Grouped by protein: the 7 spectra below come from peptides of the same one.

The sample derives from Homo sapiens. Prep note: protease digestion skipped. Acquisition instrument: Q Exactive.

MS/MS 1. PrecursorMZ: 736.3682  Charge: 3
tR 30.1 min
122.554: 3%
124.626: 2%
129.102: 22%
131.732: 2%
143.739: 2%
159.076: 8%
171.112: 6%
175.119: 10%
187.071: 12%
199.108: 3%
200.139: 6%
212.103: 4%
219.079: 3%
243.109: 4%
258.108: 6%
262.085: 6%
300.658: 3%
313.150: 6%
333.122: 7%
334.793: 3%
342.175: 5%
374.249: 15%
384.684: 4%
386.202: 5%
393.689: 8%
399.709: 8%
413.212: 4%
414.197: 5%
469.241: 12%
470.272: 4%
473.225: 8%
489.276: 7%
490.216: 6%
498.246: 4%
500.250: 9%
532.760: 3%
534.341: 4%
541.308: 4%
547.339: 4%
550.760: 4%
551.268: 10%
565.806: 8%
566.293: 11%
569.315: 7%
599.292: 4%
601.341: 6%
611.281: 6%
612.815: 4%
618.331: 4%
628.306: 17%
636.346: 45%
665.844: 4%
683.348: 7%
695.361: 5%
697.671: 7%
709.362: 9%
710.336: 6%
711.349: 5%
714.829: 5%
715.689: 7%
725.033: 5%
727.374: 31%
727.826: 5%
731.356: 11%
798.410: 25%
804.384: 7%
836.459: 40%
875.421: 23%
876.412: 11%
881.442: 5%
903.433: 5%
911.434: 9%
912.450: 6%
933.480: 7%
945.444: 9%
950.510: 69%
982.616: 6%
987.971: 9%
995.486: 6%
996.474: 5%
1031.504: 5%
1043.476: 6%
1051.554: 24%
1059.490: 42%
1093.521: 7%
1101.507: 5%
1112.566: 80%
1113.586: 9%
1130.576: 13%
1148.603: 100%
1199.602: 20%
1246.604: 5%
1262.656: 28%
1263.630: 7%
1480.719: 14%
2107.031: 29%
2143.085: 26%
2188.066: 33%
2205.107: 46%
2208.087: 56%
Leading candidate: DAAKNQVAM(ox)NPTNTVFDAKR (99%)
Assignments: {"a2": 159.076, "int. VA": 171.112, "y1": 175.119, "b2": 187.071, "int. PT": 199.108, "int. AK": 200.139, "int. NP": 212.103, "int. AM(ox)": 219.079, "int. NQ": 243.109, "b3": 258.108, "int. M(ox)N": 262.085, "int. NPT": 313.150, "int. AM(ox)N": 333.122, "int. NQV": 342.175, "y3": 374.249, "b4": 386.202, "b8++": 399.709, "int. NQVA": 413.212, "int. PTNT": 414.197, "int. KNQV": 470.272, "b9++": 473.225, "y4": 489.276, "b5": 500.250, "y10-H2O++": 565.806, "y10-NH3++": 566.293, "b6-NH3": 611.281, "y5-H2O": 618.331, "b6": 628.306, "y5": 636.346, "b7-H2O": 709.362, "b7-NH3": 710.336, "b7": 727.374, "b14-H2O++": 727.826, "b8": 798.410, "y7": 836.459, "b9-CH4SO": 881.442, "y8-NH3": 933.480, "b9": 945.444, "y8": 950.510, "b10-CH4SO": 995.486, "y9": 1051.554, "b10": 1059.490, "y10": 1148.603, "y11": 1262.656, "y13": 1480.719}

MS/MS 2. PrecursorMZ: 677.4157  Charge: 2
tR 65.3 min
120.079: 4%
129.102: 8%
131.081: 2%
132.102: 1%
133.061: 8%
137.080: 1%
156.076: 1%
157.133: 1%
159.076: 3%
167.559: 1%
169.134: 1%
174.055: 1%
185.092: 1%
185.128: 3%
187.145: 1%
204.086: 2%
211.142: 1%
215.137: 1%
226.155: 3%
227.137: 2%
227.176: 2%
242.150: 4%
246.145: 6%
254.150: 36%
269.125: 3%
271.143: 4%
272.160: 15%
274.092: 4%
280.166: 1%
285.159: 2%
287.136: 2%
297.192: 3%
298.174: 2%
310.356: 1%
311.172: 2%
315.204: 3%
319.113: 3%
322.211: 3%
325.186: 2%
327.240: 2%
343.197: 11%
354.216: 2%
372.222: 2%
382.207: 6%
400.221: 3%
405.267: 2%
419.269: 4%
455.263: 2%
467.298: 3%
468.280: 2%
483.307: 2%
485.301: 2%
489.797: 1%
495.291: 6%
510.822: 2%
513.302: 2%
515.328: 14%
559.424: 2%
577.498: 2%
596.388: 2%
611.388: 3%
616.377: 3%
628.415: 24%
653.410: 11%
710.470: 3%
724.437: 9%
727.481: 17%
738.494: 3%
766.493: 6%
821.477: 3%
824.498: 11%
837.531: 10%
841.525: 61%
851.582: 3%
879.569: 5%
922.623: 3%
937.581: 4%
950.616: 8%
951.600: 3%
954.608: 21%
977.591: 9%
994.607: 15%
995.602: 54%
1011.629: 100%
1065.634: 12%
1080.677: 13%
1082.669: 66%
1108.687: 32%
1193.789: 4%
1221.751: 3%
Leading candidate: GTIAGLNVLRIIN (99%)
Assignments: {"a2": 131.081, "y1": 133.061, "int. IA-CO": 157.133, "b2": 159.076, "int. IA": 185.128, "int. TI-CO": 187.145, "int. TI": 215.137, "int. II": 227.176, "int. IAG": 242.150, "y2": 246.145, "b3-H2O": 254.150, "b3": 272.160, "a4": 315.204, "b4-H2O": 325.186, "b4": 343.197, "a5": 372.222, "b5-H2O": 382.207, "b5": 400.221, "b6-H2O": 495.291, "b6": 513.302, "y4": 515.328, "b12++": 611.388, "y5": 628.415, "y6": 727.481, "y7-NH3": 824.498, "y7": 841.525, "y8-NH3": 937.581, "y8": 954.608, "b10-H2O": 977.591, "y9-NH3": 994.607, "b10": 995.602, "y9": 1011.629, "y10-NH3": 1065.634, "y10": 1082.669, "b11": 1108.687}

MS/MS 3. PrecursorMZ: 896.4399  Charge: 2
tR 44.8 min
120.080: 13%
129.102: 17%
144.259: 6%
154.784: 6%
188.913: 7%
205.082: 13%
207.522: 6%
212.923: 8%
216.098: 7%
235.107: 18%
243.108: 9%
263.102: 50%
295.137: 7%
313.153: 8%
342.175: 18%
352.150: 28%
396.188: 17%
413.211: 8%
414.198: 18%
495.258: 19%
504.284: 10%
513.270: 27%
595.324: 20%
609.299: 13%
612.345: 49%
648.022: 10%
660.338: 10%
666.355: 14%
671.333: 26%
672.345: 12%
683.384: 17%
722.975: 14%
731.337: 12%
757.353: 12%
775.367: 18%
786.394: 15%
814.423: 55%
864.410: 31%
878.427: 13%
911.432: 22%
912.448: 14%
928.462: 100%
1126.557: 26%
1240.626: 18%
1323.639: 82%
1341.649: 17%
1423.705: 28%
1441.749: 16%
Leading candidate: AAKNQVAMNPTNTVFDA (99%)
Assignments: {"imm(F)": 120.080, "y2": 205.082, "int. TN": 216.098, "int. FD-CO": 235.107, "int. NQ": 243.108, "int. FD": 263.102, "int. NPT-H2O": 295.137, "int. NPT": 313.153, "int. NQV": 342.175, "y3": 352.150, "int. NQVA": 413.211, "int. PTNT": 414.198, "b5": 513.270, "b6-NH3": 595.324, "b6": 612.345, "int. PTNTVF": 660.338, "b7-NH3": 666.355, "b13++": 671.333, "b7": 683.384, "b8": 814.423, "y8": 864.410, "b9-NH3": 911.432, "b9": 928.462, "b11": 1126.557, "b13-H2O": 1323.639, "b13": 1341.649, "b14-NH3": 1423.705}

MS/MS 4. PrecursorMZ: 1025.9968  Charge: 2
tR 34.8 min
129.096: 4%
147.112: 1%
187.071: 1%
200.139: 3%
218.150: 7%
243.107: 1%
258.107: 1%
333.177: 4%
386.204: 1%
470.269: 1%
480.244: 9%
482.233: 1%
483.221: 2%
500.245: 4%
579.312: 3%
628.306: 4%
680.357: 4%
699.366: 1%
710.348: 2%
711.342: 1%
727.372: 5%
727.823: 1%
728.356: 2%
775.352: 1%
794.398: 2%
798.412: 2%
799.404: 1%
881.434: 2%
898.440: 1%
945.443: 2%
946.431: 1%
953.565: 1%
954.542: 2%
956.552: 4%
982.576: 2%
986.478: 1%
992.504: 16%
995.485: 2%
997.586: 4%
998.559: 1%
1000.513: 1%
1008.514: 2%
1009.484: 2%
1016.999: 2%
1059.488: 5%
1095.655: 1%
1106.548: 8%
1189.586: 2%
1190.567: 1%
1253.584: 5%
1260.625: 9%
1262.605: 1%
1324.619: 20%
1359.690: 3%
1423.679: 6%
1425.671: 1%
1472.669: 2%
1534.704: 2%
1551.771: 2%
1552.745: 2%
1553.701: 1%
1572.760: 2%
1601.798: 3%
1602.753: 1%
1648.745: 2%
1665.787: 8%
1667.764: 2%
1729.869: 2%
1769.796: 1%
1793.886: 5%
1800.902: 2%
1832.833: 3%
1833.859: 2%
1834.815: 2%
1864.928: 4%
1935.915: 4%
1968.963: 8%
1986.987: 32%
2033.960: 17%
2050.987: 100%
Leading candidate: DAAKNQVAM(ox)NPTNTVFDAK (99%)
Assignments: {"y1": 147.112, "b2": 187.071, "y2-H2O": 200.139, "y2": 218.150, "b3": 258.107, "y3": 333.177, "b4": 386.204, "int. KNQV": 470.269, "y4": 480.244, "b5-H2O": 482.233, "b5-NH3": 483.221, "b5": 500.245, "y5": 579.312, "b6": 628.306, "y6": 680.357, "b7-NH3": 710.348, "b7": 727.372, "y7": 794.398, "b8": 798.412, "b9": 945.443, "y9": 992.504, "b10-CH4SO": 995.485, "precursor-H2O++": 1016.999, "b10": 1059.488, "y10": 1106.548, "y11-CH4SO": 1189.586, "y11": 1253.584, "y12-CH4SO": 1260.625, "y12": 1324.619, "y13-CH4SO": 1359.690, "y13": 1423.679, "b14": 1472.669, "y14-NH3": 1534.704, "y15-CH4SO": 1601.798, "y15-NH3": 1648.745, "y15": 1665.787, "y16": 1793.886, "b17": 1833.859, "y17": 1864.928, "precursor": 2050.987}

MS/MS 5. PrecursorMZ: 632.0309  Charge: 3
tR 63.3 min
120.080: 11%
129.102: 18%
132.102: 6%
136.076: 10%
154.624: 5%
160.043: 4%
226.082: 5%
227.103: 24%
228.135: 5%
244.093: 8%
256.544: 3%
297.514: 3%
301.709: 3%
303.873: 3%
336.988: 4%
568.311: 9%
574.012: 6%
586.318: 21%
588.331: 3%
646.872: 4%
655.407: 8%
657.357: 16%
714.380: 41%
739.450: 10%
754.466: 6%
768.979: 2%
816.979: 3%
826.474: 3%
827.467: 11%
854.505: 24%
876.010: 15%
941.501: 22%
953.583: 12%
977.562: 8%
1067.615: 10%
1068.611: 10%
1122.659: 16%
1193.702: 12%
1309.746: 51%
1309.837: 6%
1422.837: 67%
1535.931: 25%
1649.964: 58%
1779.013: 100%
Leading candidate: KDAGTIAGLNVLRIINEP (99%)
Assignments: {"int. NE-H2O": 226.082, "b2-NH3": 227.103, "int. LN": 228.135, "int. NE": 244.093, "b6-H2O": 568.311, "b6": 586.318, "b13-NH3++": 646.872, "b7": 657.357, "b8": 714.380, "b16-NH3++": 816.979, "b9": 827.467, "y7": 854.505, "b10": 941.501, "y8": 953.583, "y9": 1067.615, "y9 13C": 1068.611, "b13": 1309.746, "b14": 1422.837, "b15": 1535.931, "b16": 1649.964, "b17": 1779.013}

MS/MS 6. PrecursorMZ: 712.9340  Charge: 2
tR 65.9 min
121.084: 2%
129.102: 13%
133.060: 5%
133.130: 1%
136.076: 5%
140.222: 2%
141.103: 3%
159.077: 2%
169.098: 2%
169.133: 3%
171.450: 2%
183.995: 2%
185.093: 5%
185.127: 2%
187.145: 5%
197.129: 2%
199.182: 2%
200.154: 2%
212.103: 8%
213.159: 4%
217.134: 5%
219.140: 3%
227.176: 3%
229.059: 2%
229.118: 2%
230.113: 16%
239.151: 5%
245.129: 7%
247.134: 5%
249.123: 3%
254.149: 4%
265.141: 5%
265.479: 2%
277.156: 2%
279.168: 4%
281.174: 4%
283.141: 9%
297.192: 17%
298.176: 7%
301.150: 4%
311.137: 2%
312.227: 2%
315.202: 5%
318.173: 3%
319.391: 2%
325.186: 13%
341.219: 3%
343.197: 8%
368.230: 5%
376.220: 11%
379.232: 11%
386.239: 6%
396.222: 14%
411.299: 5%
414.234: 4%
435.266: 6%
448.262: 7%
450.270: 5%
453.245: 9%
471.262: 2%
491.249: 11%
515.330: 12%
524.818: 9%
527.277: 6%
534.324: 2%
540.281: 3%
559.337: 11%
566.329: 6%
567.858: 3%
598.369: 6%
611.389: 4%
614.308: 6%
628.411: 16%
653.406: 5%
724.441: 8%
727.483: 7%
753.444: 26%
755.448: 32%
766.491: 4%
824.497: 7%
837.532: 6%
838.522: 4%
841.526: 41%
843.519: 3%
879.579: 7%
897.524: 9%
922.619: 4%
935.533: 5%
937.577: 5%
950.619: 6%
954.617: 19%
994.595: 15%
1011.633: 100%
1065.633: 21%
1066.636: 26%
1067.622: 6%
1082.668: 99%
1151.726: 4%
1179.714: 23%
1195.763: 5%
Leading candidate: AGTIAGLNVLRIIN (99%)
Assignments: {"y1": 133.060, "int. GT": 159.077, "int. IA": 185.127, "int. II-CO": 199.182, "b3-H2O": 212.103, "int. VL": 213.159, "int. II": 227.176, "y2-NH3": 229.118, "b3": 230.113, "a4": 315.202, "b4-H2O": 325.186, "y3-H2O": 341.219, "b4": 343.197, "a5": 386.239, "b5-H2O": 396.222, "b5": 414.234, "b6-H2O": 453.245, "b6": 471.262, "y4": 515.330, "b11-H2O++": 524.818, "b7-H2O": 566.329, "y5-NH3": 611.389, "y5": 628.411, "y6": 727.483, "y7-NH3": 824.497, "y7": 841.526, "y8-NH3": 937.577, "y8": 954.617, "y9-NH3": 994.595, "y9": 1011.633, "y10-NH3": 1065.633, "b11": 1066.636, "y10": 1082.668, "a12": 1151.726, "b12": 1179.714, "y11": 1195.763}

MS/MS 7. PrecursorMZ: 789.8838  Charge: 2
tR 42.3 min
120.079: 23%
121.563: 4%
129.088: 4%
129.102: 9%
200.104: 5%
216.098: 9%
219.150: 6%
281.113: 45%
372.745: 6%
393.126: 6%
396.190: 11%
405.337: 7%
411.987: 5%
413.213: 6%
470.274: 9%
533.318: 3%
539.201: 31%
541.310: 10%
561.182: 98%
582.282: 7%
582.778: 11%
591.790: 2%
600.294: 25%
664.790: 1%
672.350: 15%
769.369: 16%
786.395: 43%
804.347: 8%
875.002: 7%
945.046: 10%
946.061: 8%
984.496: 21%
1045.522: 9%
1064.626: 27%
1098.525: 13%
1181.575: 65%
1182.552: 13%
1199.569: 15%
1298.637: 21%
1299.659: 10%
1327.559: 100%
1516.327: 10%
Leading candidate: KNQVAMNPTNTVFD (99%)
Assignments: {"imm(F)": 120.079, "int. TN": 216.098, "y2": 281.113, "int. NQVA": 413.213, "b4": 470.274, "b5": 541.310, "b11-NH3++": 591.790, "b11++": 600.294, "b6": 672.350, "b7-NH3": 769.369, "b7": 786.395, "b9": 984.496, "b10": 1098.525, "b11-H2O": 1181.575, "b11-NH3": 1182.552, "b11": 1199.569, "b12": 1298.637}

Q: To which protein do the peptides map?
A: Heat shock cognate 71 kDa protein (HSPA8, P11142).

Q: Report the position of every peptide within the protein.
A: DAAKNQVAMNPTNTVFDAK (53-71), DAAKNQVAMNPTNTVFDAKR (53-72), AAKNQVAMNPTNTVFDA (54-70), KNQVAMNPTNTVFD (56-69), KDAGTIAGLNVLRIINEP (159-176), AGTIAGLNVLRIIN (161-174), GTIAGLNVLRIIN (162-174).

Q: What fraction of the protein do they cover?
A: 6%, that is 38 of 646 residues.